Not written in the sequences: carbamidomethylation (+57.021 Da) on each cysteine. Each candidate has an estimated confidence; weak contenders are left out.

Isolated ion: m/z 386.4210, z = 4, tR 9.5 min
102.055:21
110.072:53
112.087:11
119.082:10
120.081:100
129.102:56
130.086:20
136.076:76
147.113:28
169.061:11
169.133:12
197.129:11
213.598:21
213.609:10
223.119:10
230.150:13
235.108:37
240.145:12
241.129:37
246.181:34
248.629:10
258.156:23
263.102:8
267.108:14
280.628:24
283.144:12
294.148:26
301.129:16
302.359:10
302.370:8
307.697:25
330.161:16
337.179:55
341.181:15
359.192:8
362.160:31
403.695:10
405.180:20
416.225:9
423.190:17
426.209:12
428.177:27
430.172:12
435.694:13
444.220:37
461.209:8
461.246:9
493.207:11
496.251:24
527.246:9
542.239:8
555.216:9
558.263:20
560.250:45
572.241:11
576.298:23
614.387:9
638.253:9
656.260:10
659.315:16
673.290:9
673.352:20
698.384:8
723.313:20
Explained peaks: 147.113 y1 +K; 294.148 y2 +M(+15.99); 423.190 y3 +E; 560.250 y4 +H; 280.628 y4++; 723.313 y5 +Y; 362.160 y5++; 435.694 y6++ +F; 493.207 y7++ +D; 258.156 b2 +TR; 444.220 b4 +EG; 558.263 b5 +N; 673.290 b6 +D; 129.102 y1-H2O; 130.086 y1-NH3; 230.150 y2-CH4SO; 359.192 y3-CH4SO; 405.180 y3-H2O; 496.251 y4-CH4SO; 542.239 y4-H2O; 248.629 y4-CH4SO++; 659.315 y5-CH4SO; 330.161 y5-CH4SO++; 403.695 y6-CH4SO++; 461.209 y7-CH4SO++; 240.145 b2-H2O; 241.129 b2-NH3; 426.209 b4-H2O; 213.609 b4-H2O++; 656.260 b6-NH3; 416.225 a4; 235.108 int(DF-CO); 263.102 int(DF); 267.108 int(HE); 301.129 int(YH); 430.172 int(YHE); 102.055 imm E; 110.072 imm H; 112.087 imm R-NH3; 120.081 imm F; 136.076 imm Y
Best match: TREGNDFYHEM(+15.99)K
Confidence: very high
Theoretical neutral mass: 1541.6569 Da
Precursor error: -1.3 ppm
Intensity explained: 72%
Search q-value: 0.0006
Source protein: ATP synthase subunit beta (atpD, Q5ZRA1)
Position in protein: 182-193
Species: Legionella pneumophila
Precursor neutral mass: 1541.655 Da
Order not fixed by the main ion series: T1-R2, E3-G4

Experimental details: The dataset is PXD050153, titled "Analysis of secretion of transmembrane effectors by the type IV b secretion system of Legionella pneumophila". Organism: Legionella pneumophila. Digestion was done with trypsin. Fragment spectra were generated by HCD and measured on Q Exactive.